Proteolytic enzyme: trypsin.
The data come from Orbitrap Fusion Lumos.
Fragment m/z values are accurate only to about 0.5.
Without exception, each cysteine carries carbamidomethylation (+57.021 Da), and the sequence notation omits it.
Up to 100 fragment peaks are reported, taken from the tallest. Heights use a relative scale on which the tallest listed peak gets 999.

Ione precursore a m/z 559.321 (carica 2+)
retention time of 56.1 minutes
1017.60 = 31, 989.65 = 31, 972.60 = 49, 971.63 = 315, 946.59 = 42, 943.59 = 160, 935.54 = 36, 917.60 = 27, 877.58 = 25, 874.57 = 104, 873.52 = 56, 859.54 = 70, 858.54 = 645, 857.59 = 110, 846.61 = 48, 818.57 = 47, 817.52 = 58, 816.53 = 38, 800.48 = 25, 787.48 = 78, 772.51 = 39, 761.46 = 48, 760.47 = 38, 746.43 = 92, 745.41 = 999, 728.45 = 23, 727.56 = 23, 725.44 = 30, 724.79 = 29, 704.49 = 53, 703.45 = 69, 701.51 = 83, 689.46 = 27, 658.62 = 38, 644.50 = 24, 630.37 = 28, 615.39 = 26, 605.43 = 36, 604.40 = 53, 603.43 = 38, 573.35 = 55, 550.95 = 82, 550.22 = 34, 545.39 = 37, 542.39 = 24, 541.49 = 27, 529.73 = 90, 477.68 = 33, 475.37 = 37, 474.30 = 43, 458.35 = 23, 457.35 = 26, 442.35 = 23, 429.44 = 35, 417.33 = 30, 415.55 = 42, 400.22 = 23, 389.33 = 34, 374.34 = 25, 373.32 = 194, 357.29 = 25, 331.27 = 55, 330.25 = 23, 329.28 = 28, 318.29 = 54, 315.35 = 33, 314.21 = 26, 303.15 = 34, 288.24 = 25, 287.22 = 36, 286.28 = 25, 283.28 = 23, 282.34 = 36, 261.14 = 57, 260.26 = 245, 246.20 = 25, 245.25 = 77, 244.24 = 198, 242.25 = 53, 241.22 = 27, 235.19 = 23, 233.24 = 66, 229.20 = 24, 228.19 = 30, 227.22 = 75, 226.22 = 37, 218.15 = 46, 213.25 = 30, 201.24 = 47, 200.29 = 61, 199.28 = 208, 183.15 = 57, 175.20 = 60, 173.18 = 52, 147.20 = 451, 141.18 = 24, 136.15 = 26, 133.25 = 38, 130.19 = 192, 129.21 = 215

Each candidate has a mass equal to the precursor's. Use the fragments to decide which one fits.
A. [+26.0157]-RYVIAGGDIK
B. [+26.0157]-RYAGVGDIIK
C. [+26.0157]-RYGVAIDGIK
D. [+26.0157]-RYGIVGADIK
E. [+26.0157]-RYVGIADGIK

(B)
Count the b and y ions that match: 10 for A, 19 for B, 11 for C, 9 for D and 9 for E.

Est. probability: 85%
Ions assigned: y1-H2O (129.21) | imm Y (136.15) | y1 (147.20) | b1 (183.15) | y2-H2O (242.25) | y2 (260.26) | a2 (318.29) | b2-NH3 (329.28) | y3 (373.32) | y3 iso1 (374.34) | a3 (389.33) | b3-NH3 (400.22) | b3 (417.33) | b4-NH3 (457.35) | b4 (474.30) | b5 (573.35) | b6 (630.37) | y6 (644.50) | y7 (701.51) | b7-NH3 (728.45) | b7 (745.41) | b7 iso1 (746.43) | y8 (772.51) | b8 (858.54) | b8 iso1 (859.54) | y9-H2O (917.60) | y9 (935.54) | a9 (943.59) | b9 (971.63) | b9 iso1 (972.60)